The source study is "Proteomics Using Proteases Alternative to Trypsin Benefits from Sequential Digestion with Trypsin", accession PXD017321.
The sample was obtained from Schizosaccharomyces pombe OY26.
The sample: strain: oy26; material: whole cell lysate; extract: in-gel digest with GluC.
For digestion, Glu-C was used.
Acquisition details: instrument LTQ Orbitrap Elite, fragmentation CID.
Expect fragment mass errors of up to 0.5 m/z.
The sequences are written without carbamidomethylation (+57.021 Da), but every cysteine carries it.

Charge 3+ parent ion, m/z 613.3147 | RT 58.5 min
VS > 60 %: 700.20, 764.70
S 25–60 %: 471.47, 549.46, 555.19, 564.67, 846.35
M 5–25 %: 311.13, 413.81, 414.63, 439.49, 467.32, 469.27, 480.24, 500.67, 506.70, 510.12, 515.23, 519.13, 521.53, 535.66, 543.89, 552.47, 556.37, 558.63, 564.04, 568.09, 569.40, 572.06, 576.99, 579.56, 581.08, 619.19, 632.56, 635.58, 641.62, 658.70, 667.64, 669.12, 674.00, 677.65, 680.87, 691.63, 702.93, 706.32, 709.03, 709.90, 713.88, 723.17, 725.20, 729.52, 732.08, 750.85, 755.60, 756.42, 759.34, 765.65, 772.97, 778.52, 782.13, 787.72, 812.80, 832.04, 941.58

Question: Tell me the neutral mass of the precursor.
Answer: From (m/z − 1.00728) × 3 we get 1836.922 Da.

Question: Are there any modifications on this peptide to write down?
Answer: No, nothing to report.

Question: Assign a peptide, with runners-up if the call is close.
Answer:
  IRATRLDDKTVEEYE [very strong]

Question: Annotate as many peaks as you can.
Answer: 764.70 (b_13²⁺); 700.20 (b_12²⁺); 564.67 (y_9²⁺ or b_14³⁺); 471.47 (b_8²⁺); 846.35 (b_14²⁺); 413.81 (b_7²⁺); 635.58 (b_11²⁺); 311.13 (y_2); 506.70 (y_8²⁺); 535.66 (b_9²⁺); 755.60 (b_13-H2O²⁺); 576.99 (b_10-H2O²⁺); 941.58 (b_8); 569.40 (y_4)